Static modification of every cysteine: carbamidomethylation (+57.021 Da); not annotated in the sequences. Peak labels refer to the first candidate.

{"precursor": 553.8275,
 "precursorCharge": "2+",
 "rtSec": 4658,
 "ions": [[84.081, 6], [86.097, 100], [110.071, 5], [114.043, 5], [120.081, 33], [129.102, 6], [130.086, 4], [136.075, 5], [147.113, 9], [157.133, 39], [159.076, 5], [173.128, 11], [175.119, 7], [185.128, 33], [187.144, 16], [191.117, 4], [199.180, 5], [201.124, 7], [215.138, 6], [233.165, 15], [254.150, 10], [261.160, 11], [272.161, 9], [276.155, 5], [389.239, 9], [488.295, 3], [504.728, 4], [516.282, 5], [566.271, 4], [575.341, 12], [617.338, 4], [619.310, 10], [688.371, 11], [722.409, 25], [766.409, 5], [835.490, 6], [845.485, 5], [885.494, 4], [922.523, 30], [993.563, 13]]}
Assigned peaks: 84.081 = immonium K-17, 86.097 = immonium L/I, 120.081 = immonium F, 129.102 = y1-18, 130.086 = y1-17, 147.113 = y1, 157.133 = a2, 159.076 = AS internal, 173.128 = SL-28 internal, 185.128 = b2, 201.124 = SL internal, 233.165 = LF-28 internal, 254.150 = b3-18, 261.160 = LF internal, 272.161 = b3, 276.155 = y2, 389.239 = y3, 575.341 = y5, 722.409 = y6, 835.490 = y7, 922.523 = y8, 993.563 = y9
Match: IASLFSVIEK
Confidence: 99%
Modified residues: none
Chemical formula: C52H87N11O15
Intensity explained: 79%
Cleavages seen: 8 of 9
Protein match: Hydroxysteroid dehydrogenase-like protein 2 (100117097, A0A7M7G8R7)
Protein's organism: Nasonia vitripennis
Measured neutral mass: 1105.640 Da
Order not fixed by the main ion series: S6-V7

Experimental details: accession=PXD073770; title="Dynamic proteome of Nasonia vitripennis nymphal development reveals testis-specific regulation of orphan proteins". The specimen is from Nasonia vitripennis. The enzyme used for digestion was trypsin. Data were collected on Q Exactive HF.